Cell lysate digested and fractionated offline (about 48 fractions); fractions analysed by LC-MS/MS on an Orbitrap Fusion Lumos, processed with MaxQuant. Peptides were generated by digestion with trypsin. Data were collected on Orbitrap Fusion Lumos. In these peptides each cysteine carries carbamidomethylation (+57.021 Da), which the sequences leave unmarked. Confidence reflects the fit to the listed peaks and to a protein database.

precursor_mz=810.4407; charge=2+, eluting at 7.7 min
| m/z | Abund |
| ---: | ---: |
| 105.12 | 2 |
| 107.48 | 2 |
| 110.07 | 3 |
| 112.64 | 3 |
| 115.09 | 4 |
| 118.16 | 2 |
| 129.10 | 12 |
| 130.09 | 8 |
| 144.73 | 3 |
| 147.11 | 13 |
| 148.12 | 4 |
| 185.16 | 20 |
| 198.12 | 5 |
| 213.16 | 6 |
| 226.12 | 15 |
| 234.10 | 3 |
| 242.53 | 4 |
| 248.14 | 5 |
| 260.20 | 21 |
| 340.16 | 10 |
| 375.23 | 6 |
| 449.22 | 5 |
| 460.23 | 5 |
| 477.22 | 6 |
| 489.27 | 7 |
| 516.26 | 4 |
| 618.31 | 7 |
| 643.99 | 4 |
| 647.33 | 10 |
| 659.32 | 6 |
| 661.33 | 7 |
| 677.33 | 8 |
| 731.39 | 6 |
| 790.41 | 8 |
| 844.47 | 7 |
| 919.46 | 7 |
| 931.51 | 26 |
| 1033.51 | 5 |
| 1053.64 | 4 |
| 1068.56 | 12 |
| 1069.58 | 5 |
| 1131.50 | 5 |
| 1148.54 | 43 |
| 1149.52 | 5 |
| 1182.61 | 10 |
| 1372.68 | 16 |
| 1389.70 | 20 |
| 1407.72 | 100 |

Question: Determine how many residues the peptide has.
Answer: Length: 14 residues.

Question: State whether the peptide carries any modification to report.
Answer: No, there is none to report.

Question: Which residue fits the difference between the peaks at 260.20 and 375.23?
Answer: The gap is 115.03, which matches aspartate (D), residue mass 115.03.

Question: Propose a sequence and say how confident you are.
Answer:
* IVPQNHSLLENDLK, very strong, 99%

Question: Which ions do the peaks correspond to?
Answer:
mz,ion
110.07,immonium H
129.10,y1-H2O
130.09,y1-NH3
147.11,y1
185.16,a2
198.12,int PQ-CO
213.16,b2
226.12,int PQ
260.20,y2
340.16,int PQN
375.23,y3
489.27,y4
618.31,y5
647.33,y11-NH3²⁺
731.39,y6
844.47,y7
931.51,y8
1068.56,y9
1182.61,y10
1389.70,y12-H2O
1407.72,y12

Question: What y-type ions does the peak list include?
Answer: y1, y2, y3, y4, y5, y6, y7, y8, y9, y10 and y12.

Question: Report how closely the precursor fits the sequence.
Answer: The error is -0.6 ppm relative to the theoretical m/z of 810.4412.

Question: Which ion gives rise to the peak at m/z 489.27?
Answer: The signal at m/z 489.27 is annotated y4: the last 4 residues (NDLK), charge 1+.